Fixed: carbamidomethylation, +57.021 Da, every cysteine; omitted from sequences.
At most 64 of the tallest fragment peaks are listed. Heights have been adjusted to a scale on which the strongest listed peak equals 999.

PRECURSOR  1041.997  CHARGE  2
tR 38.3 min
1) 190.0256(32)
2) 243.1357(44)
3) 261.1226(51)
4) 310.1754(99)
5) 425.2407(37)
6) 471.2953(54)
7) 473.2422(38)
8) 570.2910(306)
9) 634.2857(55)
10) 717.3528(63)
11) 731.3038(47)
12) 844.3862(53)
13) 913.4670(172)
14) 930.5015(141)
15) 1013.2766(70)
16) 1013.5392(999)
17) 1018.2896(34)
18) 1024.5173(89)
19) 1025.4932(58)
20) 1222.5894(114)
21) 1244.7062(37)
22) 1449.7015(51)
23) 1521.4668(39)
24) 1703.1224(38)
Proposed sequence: LENNYNIYDNLFPYYK
How sure: probable, 90%
Mods: none | Chemical formula: C99H135N21O29 | Calculated mass: 2081.9735 Da | Share of listed intensity explained: 32% | Backbone bonds with an ion: 7 of 15
Interpreted peaks: b2 at 243.1357, y2 at 310.1754, y3 at 473.2422, y4 at 570.2910, b5 at 634.2857, y5 at 717.3528, b6-NH3 at 731.3038, b7-NH3 at 844.3862, y9 at 1222.5894, y11 at 1449.7015

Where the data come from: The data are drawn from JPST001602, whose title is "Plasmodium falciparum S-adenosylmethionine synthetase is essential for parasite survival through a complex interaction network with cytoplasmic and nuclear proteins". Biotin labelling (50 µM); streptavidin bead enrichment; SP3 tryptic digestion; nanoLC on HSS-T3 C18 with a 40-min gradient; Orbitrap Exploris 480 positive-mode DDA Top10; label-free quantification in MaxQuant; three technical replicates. Experimental condition: organism: Plasmodium falciparum; strain: NF54; extract: streptavidin pull-down of biotinylated proteins; method: nanoLC-MS/MS Orbitrap Exploris 480 DDA positive mode. Cleavage enzyme: trypsin. Fragmentation was carried out by HCD.